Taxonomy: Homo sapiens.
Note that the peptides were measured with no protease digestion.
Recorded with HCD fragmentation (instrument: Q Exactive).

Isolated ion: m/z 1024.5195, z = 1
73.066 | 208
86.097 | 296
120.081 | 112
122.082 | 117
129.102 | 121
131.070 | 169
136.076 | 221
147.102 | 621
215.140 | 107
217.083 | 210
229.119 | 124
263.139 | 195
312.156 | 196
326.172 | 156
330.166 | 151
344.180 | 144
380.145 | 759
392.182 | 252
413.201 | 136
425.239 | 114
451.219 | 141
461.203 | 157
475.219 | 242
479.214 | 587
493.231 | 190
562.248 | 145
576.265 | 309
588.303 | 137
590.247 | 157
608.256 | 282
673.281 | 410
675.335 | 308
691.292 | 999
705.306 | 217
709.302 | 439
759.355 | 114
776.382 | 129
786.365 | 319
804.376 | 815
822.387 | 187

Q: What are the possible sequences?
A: SEYVETIIA, secure, 99%

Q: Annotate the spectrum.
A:
b2	217.083
b3	380.145
b4	479.214
b5	608.256
b6	709.302
b7	822.387
b4-H2O	461.203
b5-H2O	590.247
b6-H2O	691.292
b7-H2O	804.376
a4	451.219
internal TI	215.140
internal VE	229.119
internal YV	263.139
internal VET-H2O	312.156
internal ETI-H2O	326.172
internal VET	330.166
internal ETI	344.180
internal EYV	392.182
internal YVET	493.231
Imm-L/I	86.097
Imm-Y	136.076

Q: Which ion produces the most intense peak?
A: m/z 691.292, ion b6-H2O, the first 6 residues (SEYVET), charge 1+ after loss of water.

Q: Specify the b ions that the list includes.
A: b2, b3, b4, b5, b6 and b7.

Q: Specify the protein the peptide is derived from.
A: 26S proteasome non-ATPase regulatory subunit 1 (PSMD1, Q99460), residues 94 to 102.

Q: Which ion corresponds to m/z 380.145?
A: At m/z 380.145 the ion is b3, which denotes the first 3 residues (SEY), charge 1+.